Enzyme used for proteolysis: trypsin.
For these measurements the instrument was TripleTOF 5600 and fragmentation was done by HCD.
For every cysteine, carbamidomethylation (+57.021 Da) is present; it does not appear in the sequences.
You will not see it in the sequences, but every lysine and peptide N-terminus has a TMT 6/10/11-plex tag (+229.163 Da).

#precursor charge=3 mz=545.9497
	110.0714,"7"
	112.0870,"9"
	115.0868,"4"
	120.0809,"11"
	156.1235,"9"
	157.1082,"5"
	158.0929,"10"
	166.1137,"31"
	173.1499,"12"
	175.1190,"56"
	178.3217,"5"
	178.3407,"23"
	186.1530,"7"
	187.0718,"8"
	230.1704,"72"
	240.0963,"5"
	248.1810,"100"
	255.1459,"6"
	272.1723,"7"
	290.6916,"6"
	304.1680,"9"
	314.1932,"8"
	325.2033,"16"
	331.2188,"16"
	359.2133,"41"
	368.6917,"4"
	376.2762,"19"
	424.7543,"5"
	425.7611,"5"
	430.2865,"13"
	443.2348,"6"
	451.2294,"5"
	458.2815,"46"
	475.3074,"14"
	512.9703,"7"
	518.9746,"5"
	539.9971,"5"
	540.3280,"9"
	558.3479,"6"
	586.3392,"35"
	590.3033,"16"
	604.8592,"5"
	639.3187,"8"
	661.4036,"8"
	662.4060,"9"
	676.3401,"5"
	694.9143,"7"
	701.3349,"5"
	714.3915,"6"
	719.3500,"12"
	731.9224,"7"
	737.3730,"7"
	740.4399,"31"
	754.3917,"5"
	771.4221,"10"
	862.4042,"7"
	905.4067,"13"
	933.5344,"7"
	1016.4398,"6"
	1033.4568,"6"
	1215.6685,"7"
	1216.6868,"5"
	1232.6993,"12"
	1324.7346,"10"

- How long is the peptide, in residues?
  Its length is 11 residues.

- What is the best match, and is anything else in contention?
  EVQQGEEFERR
P(correct): 0.99

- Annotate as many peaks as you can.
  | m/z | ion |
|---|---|
| 175.12 | y1 |
| 331.22 | y2 |
| 166.11 | y2²⁺ |
| 304.17 | y4²⁺ |
| 368.69 | y5²⁺ |
| 639.32 | y10²⁺ |
| 359.21 | b1 |
| 458.28 | b2 |
| 586.34 | b3 |
| 714.39 | b4 |
| 771.42 | b5 |
| 157.11 | y1-H2O |
| 158.09 | y1-NH3 |
| 314.19 | y2-NH3 |
| 443.23 | y3-NH3 |
| 590.30 | y4-NH3 |
| 719.35 | y5-NH3 |
| 905.41 | y7-NH3 |
| 1033.46 | y8-NH3 |
| 754.39 | b5-NH3 |
| 430.29 | a2 |
| 558.35 | a3 |
| 187.07 | GE internal |
| 112.09 | R-NH3 immonium |
| 120.08 | F immonium |
| 230.17 | cleaved tag |